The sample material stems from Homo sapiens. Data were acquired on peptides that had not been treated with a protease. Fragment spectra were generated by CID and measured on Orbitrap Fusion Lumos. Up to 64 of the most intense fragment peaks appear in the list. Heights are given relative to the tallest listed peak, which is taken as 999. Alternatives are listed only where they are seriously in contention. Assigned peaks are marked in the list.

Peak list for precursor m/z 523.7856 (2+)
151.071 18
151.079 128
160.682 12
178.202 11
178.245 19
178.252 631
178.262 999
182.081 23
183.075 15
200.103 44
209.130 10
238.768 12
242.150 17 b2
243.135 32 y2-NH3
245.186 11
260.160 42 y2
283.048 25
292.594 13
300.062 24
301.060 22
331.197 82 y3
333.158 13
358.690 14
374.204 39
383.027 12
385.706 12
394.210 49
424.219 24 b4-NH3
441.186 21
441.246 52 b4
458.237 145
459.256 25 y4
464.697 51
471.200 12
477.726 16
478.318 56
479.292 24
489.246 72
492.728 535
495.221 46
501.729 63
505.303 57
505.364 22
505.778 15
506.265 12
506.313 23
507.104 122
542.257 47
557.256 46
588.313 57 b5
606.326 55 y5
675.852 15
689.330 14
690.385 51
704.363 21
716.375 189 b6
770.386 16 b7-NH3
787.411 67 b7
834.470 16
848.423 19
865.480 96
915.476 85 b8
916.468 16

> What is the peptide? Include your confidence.
QLAQFQAQL
Estimated confidence: 0.99

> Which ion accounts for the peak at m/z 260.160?
Identity of m/z 260.160: y2 - the last 2 residues (QL), charge 1+.

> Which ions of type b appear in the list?
b2, b4, b5, b6, b7 and b8.

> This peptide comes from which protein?
TSC22 domain family protein 1 (TSC22D1, Q15714), residues 1035 to 1043.